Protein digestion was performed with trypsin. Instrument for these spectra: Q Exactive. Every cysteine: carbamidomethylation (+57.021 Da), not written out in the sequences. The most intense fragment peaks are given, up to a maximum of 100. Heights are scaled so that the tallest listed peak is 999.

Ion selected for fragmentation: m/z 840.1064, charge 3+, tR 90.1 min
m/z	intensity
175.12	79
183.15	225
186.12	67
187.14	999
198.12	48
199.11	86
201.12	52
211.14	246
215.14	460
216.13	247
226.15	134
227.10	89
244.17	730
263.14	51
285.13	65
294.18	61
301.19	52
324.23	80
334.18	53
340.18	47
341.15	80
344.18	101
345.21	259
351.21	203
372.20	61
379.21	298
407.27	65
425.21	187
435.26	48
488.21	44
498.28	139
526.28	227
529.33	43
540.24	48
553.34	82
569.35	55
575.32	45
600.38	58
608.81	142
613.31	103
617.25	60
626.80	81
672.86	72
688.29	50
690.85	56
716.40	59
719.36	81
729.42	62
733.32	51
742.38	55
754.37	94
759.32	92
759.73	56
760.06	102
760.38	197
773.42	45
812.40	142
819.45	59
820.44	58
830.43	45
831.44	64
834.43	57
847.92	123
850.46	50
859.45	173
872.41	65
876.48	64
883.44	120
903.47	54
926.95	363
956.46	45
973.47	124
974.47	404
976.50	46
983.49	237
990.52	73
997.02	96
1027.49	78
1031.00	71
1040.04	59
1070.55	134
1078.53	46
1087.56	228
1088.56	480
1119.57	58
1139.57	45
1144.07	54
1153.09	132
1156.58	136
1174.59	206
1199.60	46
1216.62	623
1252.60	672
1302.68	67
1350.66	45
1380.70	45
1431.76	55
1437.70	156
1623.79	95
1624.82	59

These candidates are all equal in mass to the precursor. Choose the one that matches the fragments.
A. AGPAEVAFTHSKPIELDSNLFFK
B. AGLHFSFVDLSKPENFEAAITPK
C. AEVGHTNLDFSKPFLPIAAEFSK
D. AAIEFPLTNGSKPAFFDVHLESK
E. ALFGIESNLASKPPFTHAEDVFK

Answer B: AGLHFSFVDLSKPENFEAAITPK.

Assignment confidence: almost certain
Peaks accounted for:
m/z 244.17: y_2
m/z 345.21: y_3
m/z 529.33: y_5
m/z 729.42: y_7
m/z 876.48: y_8
m/z 990.52: y_9
m/z 1119.57: y_10
m/z 1216.62: y_11
m/z 608.81: y_11++
m/z 672.86: y_12++
m/z 1431.76: y_13
m/z 830.43: y_15++
m/z 997.02: y_18++
m/z 1070.55: y_19++
m/z 379.21: b_4
m/z 526.28: b_5
m/z 613.31: b_6
m/z 760.38: b_7
m/z 859.45: b_8
m/z 974.47: b_9
m/z 1087.56: b_10
m/z 1174.59: b_11
m/z 1302.68: b_12
m/z 1031.00: b_19++
m/z 226.15: y_2-H2O
m/z 1199.60: y_11-NH3
m/z 956.46: b_9-H2O
m/z 1156.58: b_11-H2O
m/z 1624.82: b_15-H2O
m/z 351.21: a_4
m/z 498.28: a_5
m/z 834.43: precursor-NH3+++
m/z 334.18: int(SFV)
m/z 341.15: int(PEN)
m/z 488.21: int(PENF)
m/z 617.25: int(PENFE)
m/z 688.29: int(PENFEA)
Likely also present: TIEPIISAAWGKPQSWTLDSYR [z=3] - y_1 175.12, b_2 215.14, b_3 344.18, y_3 425.21, y_6 754.37, y_8 1027.49, y_10 1252.60, y_11 1380.70, y_13 1623.79